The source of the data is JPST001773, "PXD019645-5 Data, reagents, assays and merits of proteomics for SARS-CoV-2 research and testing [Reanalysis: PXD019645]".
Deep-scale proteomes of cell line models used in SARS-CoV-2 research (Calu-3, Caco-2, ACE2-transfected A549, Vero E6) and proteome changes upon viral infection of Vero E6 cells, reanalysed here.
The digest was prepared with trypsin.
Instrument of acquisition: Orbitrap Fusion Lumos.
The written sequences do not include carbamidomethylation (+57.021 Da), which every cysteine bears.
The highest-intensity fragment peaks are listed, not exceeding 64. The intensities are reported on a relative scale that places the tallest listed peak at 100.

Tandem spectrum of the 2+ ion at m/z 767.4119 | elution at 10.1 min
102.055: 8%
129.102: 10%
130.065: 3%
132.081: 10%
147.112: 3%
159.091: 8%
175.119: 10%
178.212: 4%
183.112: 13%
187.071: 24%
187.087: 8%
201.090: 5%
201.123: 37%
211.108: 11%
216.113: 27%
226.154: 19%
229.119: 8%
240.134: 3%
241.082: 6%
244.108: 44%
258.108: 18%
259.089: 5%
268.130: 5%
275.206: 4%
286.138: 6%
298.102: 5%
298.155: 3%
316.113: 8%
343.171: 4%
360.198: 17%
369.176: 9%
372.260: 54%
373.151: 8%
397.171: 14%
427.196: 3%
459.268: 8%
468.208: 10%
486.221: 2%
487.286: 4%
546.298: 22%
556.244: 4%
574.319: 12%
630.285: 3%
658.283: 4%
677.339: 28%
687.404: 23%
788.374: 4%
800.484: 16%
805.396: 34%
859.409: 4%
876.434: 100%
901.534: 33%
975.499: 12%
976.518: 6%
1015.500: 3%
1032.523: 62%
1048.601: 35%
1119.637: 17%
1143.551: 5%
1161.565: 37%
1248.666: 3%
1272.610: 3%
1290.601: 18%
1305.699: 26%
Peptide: EVGEAFTILSDPKK [99%]
PTMs: none
Backbone bonds with an ion: 12 of 13
Residues whose order the peaks leave open: E1-V2
Fragment ions:
147.112 → y1
275.206 → y2
372.260 → y3
487.286 → y4
574.319 → y5
687.404 → y6
800.484 → y7
901.534 → y8
1048.601 → y9
1119.637 → y10
1248.666 → y11
1305.699 → y12
229.119 → b2
286.138 → b3
486.221 → b5
129.102 → y1-18
211.108 → b2-18
268.130 → b3-18
397.171 → b4-18
468.208 → b5-18
102.055 → a1
201.123 → a2
258.108 → int GEA